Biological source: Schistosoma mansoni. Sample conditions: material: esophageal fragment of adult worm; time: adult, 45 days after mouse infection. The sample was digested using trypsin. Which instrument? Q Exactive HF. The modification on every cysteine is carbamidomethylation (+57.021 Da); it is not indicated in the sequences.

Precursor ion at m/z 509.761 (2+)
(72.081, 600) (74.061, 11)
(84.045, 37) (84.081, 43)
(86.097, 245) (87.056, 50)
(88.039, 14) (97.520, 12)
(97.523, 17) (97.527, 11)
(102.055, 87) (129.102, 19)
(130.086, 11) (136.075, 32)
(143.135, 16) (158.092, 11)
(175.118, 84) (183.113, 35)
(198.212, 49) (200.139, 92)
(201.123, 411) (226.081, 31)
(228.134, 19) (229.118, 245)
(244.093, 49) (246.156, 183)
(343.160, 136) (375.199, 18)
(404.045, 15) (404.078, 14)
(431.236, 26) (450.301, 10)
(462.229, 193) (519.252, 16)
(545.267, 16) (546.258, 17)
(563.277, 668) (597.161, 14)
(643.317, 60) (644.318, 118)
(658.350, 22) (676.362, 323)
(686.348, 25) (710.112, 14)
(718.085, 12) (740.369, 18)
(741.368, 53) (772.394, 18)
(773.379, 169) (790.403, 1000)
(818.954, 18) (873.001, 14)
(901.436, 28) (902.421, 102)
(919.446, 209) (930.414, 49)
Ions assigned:
mz,ion
72.081,V immonium
74.061,T immonium
84.045,E-H2O immonium
86.097,L/I immonium
87.056,N immonium
102.055,E immonium
158.092,y1-NH3
175.118,y1
200.139,internal NL-CO
201.123,a2
226.081,internal EN-H2O
228.134,internal NL
229.118,b2
244.093,internal EN
246.156,y2
343.160,b3
375.199,y3
462.229,y4
545.267,y5-H2O
563.277,y5
644.318,b6
658.350,y6-H2O
676.362,y6
772.394,y7-H2O
790.403,y7
901.436,y8-H2O
902.421,y8-NH3
919.446,y8
Match: VENLTSEAR (confidence 99%)
PTMs: none | Backbone bonds with an ion: 8 of 8